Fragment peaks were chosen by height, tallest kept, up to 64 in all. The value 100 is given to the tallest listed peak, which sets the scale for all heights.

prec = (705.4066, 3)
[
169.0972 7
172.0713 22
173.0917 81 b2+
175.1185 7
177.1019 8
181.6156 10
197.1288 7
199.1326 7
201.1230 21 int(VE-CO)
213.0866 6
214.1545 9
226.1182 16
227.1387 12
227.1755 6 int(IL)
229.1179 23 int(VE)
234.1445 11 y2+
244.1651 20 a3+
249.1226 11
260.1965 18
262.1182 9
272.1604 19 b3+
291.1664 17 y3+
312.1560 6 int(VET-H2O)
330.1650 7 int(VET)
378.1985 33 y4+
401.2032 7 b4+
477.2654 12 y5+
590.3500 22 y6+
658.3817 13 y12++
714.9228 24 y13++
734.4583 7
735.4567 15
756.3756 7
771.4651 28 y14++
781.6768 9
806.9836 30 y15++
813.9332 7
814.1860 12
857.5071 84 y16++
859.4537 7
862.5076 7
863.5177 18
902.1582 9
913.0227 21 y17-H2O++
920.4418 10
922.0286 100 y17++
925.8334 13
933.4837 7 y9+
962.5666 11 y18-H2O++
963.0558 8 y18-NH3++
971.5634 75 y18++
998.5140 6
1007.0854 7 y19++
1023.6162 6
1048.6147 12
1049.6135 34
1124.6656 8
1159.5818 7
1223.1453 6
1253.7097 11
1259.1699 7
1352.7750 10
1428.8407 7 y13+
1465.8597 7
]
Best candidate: TAVETAILLLRIDDIVSGSK
ID confidence: almost certain, 99%
Calculated monoisotopic mass: 2113.1994 Da | Protein: T-complex protein 1 subunit gamma (CCT3, P48605) | Location: 507-526 | Observed mass: 2113.198 Da | Order not fixed by the main ion series: L9-R11, I12-D14, S19-K20

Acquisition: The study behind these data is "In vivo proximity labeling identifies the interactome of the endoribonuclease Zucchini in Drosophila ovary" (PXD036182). organism=Drosophila melanogaster. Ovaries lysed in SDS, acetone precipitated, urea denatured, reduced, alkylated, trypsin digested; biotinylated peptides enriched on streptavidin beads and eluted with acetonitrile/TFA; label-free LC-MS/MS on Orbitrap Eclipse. Sample details: material: ovary; extract: streptavidin-enriched biotinylated peptides. The protease here was trypsin. Instrument and fragmentation method: Orbitrap Eclipse, HCD.